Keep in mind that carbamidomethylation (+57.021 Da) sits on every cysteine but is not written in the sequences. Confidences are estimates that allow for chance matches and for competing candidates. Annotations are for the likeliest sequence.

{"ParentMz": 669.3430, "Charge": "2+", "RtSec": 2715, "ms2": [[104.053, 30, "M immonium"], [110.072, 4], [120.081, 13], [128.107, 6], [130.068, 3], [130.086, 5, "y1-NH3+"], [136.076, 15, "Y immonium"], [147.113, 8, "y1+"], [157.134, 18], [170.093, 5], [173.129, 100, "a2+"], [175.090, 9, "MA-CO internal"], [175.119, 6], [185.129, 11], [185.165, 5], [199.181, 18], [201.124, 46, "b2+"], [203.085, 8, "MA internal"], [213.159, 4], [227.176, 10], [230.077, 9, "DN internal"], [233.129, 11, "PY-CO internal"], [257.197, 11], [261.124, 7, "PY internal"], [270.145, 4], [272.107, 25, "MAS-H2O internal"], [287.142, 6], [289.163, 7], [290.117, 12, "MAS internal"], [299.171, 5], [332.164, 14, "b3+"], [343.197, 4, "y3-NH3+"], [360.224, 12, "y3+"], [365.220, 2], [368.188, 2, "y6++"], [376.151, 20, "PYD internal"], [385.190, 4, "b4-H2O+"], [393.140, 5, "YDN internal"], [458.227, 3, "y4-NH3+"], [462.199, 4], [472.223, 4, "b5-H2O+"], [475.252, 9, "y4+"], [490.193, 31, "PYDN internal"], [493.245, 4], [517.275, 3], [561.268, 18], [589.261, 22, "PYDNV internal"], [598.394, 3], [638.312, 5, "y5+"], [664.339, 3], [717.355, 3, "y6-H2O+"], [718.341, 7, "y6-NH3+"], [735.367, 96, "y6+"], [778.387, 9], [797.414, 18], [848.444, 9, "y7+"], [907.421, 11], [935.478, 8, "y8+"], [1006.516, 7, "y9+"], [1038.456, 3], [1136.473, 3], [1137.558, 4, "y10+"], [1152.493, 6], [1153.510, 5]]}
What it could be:
* SIMASIPYDNVK - 99%
Modified residues: none
Calculated monoisotopic mass: 1336.6697 Da
Error: +1.3 ppm
Share of listed intensity explained: 71%
Bonds covered: 9 of 11
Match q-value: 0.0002
Precursor neutral mass: 1336.671 Da
Order not fixed by the main ion series: S1-I2, N10-V11
Apparently also in the isolation window: AINMENFVENR [z=2] - 175.119: y1+, 185.129: b2+, 289.163: y2+, 299.171: b3+, 517.275: y4+, 664.339: y5+, 778.387: y6+, 907.421: y7+

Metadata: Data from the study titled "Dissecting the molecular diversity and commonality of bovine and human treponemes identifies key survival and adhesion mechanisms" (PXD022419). Sample details: organism: Treponema pedis; material: cell pellet. Digested with trypsin. Mass spectrometer used: Q Exactive.